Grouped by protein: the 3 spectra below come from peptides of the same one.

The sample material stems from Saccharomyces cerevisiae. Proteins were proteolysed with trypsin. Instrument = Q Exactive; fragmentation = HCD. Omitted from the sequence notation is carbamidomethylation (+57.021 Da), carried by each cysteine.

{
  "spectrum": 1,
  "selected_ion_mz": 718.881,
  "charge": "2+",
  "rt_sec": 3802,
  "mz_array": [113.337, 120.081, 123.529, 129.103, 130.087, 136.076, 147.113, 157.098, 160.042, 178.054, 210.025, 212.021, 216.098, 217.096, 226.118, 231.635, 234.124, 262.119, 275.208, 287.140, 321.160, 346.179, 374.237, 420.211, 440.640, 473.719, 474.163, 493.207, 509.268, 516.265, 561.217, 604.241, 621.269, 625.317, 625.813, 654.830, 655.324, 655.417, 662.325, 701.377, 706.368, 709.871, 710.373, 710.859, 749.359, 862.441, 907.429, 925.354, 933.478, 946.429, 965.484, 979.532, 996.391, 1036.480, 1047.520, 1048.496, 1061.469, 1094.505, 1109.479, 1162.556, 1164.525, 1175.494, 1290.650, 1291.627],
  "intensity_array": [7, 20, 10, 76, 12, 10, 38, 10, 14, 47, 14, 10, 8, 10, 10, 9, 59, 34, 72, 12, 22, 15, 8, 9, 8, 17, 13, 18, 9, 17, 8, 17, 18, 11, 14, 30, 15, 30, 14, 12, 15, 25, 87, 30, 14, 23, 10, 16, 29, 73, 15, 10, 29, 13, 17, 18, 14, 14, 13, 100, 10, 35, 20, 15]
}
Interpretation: RGETFASLANDKK
Conf.: 0.99
Peaks accounted for:
  120.081 imm(F)
  129.103 y1-H2O
  130.087 y1-NH3
  147.113 y1
  275.208 y2
  662.325 b6
  709.871 p-H2O²⁺
  749.359 b7
  862.441 b8
  933.478 b9
  1047.520 b10
  1162.556 b11
  1290.650 b12

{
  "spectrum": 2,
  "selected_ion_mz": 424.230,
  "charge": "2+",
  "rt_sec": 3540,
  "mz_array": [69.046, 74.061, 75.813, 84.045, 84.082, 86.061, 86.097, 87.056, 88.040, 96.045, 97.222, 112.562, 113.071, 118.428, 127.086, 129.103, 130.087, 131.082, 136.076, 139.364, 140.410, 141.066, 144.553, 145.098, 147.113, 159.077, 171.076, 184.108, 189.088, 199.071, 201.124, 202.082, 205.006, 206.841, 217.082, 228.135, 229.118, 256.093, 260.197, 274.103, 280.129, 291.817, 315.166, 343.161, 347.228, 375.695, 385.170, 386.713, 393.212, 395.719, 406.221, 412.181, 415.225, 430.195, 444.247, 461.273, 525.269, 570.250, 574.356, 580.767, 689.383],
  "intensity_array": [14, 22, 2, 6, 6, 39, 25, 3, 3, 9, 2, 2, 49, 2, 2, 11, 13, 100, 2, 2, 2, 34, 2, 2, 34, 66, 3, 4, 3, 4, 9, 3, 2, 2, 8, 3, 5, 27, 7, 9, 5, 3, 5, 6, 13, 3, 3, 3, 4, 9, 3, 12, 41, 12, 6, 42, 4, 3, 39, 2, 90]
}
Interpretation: GTDLNSIK
Conf.: 0.99
Peaks accounted for:
  74.061 imm(T)
  84.082 imm(K-NH3)
  86.097 imm(L/I)
  87.056 imm(N)
  88.040 imm(D)
  129.103 y1-H2O
  130.087 y1-NH3
  131.082 a2
  141.066 b2-H2O
  147.113 y1
  159.077 b2
  189.088 int(TD-CO)
  199.071 int(TD-H2O)
  201.124 int(SI)
  202.082 int(NS)
  217.082 int(TD)
  228.135 int(LN)
  229.118 int(DL)
  256.093 b3-H2O
  260.197 y2
  274.103 b3
  315.166 int(LNS)
  343.161 int(DLN)
  347.228 y3
  386.713 y7-H2O²⁺
  395.719 y7²⁺
  415.225 p-H2O²⁺
  430.195 int(DLNS)
  444.247 y4-NH3
  461.273 y4
  570.250 b6-H2O
  574.356 y5
  689.383 y6

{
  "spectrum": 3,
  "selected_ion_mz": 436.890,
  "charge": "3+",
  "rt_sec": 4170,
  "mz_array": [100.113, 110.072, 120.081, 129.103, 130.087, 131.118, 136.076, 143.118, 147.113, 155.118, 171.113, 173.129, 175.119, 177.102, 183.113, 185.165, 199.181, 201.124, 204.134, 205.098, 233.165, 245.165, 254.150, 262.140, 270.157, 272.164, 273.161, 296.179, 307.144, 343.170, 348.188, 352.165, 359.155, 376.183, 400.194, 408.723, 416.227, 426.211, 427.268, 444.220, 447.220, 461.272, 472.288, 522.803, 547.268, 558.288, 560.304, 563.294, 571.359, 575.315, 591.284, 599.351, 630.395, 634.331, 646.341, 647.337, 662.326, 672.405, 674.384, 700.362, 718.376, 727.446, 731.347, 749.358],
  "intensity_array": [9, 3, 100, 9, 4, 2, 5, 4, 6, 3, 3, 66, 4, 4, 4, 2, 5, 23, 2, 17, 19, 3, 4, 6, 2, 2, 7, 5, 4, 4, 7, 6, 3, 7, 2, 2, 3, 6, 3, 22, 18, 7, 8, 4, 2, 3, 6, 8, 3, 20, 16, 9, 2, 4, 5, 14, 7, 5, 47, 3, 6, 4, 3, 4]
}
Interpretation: RGETFASLANDK
Conf.: 0.99
Peaks accounted for:
  120.081 imm(F)
  129.103 y1-H2O
  130.087 y1-NH3
  147.113 y1
  262.140 y2
  343.170 b3
  359.155 y3-NH3
  376.183 y3
  416.227 a4
  426.211 b4-H2O
  444.220 b4
  447.220 y4
  560.304 y5
  563.294 a5
  591.284 b5
  634.331 a6
  647.337 y6
  662.326 b6
  700.362 y7-H2O
  718.376 y7
  731.347 b7-H2O
  749.358 b7

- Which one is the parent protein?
  m7GpppN-mRNA hydrolase (DCP2, P53550).

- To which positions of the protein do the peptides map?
  GTDLNSIK (470-477), RGETFASLANDK (707-718), RGETFASLANDKK (707-719).

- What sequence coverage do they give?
  Out of 970 residues, 21; that is 2%.